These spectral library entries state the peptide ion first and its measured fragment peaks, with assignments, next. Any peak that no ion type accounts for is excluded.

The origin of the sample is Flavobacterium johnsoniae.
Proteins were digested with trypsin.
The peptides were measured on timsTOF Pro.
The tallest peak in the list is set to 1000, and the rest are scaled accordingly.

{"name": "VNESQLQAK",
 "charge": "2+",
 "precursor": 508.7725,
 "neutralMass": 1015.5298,
 "peaks": [[803.426,1000,"y7+"],[917.465,793,"y8+"],[674.384,747,"y6+"],[459.292,323,"y4+"],[587.354,279,"y5+"],[900.443,226,"y8-NH3+"],[346.206,156,"y3+"],[329.183,124,"y3-NH3+"],[570.327,120,"y5-NH3+"],[785.409,88,"y7-H2O+"],[654.318,69,"b6-NH3+"],[328.196,62,"y3-H2O+"],[343.160,56,"b3+"],[244.090,56,"int. NE"],[327.130,54,"int. ESQ-H2O"],[331.122,38,"int. NES"],[450.732,36,"y8-NH3++"],[218.147,31,"y2+"],[899.457,29,"y8-H2O+"],[345.138,28,"int. ESQ"],[413.167,23,"b4-NH3+"],[541.218,23,"b5-NH3+"],[558.245,22,"b5+"],[442.262,21,"y4-NH3+"]]}
Confidence: firm

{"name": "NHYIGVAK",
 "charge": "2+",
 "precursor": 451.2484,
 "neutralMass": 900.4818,
 "peaks": [[415.175,1000,"b3+"],[650.383,893,"y6+"],[252.106,723,"b2+"],[787.447,485,"y7+"],[487.321,422,"y5+"],[585.273,399,"b5+"],[667.312,367,"b6-NH3+"],[568.250,300,"b5-NH3+"],[334.174,286,"int. YIG"],[398.141,235,"b3-NH3+"],[684.346,212,"b6+"],[528.249,199,"b4+"],[374.234,185,"y4+"],[397.164,176,"b3-H2O+"],[511.228,161,"b4-NH3+"],[235.081,150,"b2-NH3+"],[557.280,108,"a5+"],[228.131,95,"int. GVA"],[414.212,85,"int. HYI"],[737.369,78,"b7-H2O+"],[666.327,60,"b6-H2O+"]]}
Confidence: firm

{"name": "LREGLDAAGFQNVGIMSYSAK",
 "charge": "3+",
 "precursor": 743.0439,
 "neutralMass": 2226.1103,
 "peaks": [[856.421,1000,"y8+"],[1371.698,542,"b13+"],[826.435,313,"b8+"],[636.815,270,"b12++"],[955.494,253,"y9+"],[883.459,251,"b9+"],[555.276,228,"y5+"],[1140.570,215,"b11-H2O+"],[1069.531,197,"y10+"],[2227.108,195,"precursor+"],[579.802,190,"b11++"],[515.771,189,"b10++"],[686.319,180,"y6+"],[799.396,154,"y7+"],[468.251,137,"y4+"],[1030.524,97,"b10+"],[599.309,58,"y11++"],[378.207,57,"b7++"],[677.844,55,"b13-NH3++"],[413.719,53,"b8++"],[1197.602,51,"y11+"],[628.303,49,"b12-NH3++"],[706.359,45,"b14-NH3++"],[762.886,45,"b15-NH3++"],[1272.634,45,"b12+"],[590.299,44,"y11-H2O++"],[305.178,43,"y3+"],[669.289,41,"y6-NH3+"],[569.347,39,"b5+"],[705.867,36,"b14-H2O++"],[442.238,31,"b9++"],[838.409,31,"y8-H2O+"],[390.175,30,"int. FQN"],[1158.573,30,"b11+"],[684.378,29,"b6+"]]}
Confidence: firm

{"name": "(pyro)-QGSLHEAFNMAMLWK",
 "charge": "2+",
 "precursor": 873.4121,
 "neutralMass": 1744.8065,
 "peaks": [[1745.814,1000,"precursor+"],[635.271,53,"b6+"],[333.191,36,"y2+"],[506.232,36,"b5+"],[1377.631,31,"y11+"],[1111.540,30,"y9+"],[706.320,26,"b7+"],[1040.507,22,"y8+"],[1169.511,21,"b11+"],[893.446,15,"y7+"],[967.431,12,"b9+"],[577.323,11,"y4+"],[617.267,11,"b6-H2O+"]]}
Confidence: firm